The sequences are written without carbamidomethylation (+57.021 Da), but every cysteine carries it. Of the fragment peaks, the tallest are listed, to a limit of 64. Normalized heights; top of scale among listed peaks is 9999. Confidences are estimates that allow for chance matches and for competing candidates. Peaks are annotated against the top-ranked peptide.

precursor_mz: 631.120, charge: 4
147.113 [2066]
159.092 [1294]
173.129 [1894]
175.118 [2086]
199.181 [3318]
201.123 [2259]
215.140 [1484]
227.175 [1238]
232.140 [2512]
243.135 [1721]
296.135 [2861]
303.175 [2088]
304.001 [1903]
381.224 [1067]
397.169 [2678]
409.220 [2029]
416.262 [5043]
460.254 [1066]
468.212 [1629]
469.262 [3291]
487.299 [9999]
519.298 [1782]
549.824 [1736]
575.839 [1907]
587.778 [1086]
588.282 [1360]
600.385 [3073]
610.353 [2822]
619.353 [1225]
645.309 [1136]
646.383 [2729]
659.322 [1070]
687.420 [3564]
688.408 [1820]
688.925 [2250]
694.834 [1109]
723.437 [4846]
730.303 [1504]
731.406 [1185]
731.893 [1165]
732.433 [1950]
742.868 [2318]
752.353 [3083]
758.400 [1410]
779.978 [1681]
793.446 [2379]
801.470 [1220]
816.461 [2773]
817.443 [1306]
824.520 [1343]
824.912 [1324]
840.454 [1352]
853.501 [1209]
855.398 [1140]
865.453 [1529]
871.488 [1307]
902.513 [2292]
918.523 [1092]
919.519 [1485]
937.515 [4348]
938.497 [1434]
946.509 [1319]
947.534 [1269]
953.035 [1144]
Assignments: 175.118 [y1], 199.181 [a2], 227.175 [b2], 303.175 [y2], 416.262 [y3], 487.299 [y4], 575.839 [b10^2], 600.385 [y5], 687.420 [y6], 688.925 [b12^2], 723.437 [b13-18^2], 732.433 [b13^2], 779.978 [b14-18^2], 816.461 [y7], 824.520 [b7], 840.454 [y15-18^2], 853.501 [b15^2], 953.035 [b17-17^2]
Proposed peptide: LLPLHHLPTQLLSIEESLALQR
Confidence in the match: almost certain
Mods: none
Share of listed intensity explained: 38%
Bonds covered: 12 of 21
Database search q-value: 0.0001
Species: Bos taurus
Order not fixed by the main ion series: P3-L7, P8-Q10, I14-E15
Probable second peptide in the scan: VNFHFILFNNVDGHLYELDGR (4+, m/z 630.57): 232.140 [y2], 460.254 [y4], 645.309 [b5], 752.353 [y6], 758.400 [b6], 871.488 [b7]

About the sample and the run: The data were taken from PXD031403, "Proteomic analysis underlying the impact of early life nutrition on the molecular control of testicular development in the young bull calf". The sample originates from Bos taurus. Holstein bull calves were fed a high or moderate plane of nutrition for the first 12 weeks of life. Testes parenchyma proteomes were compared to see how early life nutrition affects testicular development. Conditions of this sample: material: testes parenchyma. The protein sample was treated with trypsin for digestion. Spectra were acquired by HCD fragmentation; the instrument was Q Exactive.